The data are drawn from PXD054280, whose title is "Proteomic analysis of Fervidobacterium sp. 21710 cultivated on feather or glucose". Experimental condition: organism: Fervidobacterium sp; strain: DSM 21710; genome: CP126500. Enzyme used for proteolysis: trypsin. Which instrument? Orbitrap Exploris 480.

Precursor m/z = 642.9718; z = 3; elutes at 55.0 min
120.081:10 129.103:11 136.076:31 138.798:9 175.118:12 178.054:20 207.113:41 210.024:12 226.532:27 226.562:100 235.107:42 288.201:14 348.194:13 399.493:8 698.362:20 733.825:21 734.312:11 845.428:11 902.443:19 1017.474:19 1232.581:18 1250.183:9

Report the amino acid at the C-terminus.
Arginine, i.e. R.

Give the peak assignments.
ion	m/z
imm. F	120.081
imm. Y	136.076
y1	175.118
a2	207.113
b2	235.107
y2	288.201
b3	348.194
y6	698.362
y13²⁺	733.825
y7	845.428
y8	902.443
y9	1017.474
y11	1232.581

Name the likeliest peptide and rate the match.
AYILSM[Oxidation]SQDGFGTDHIR
Confidence: 0.99

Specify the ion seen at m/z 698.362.
The ion y6 gives the peak at m/z 698.362; it corresponds to the last 6 residues (GTDHIR), charge 1+.

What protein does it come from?
Glycoside hydrolase family 13 (JM64_06140, A0A172T3I7, Fervidobacterium pennivorans), residues 590 to 606 (shared; other genes: 2).

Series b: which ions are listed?
b2 and b3.

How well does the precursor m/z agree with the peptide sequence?
The error is -0.3 ppm, given a calculated m/z of 642.9720.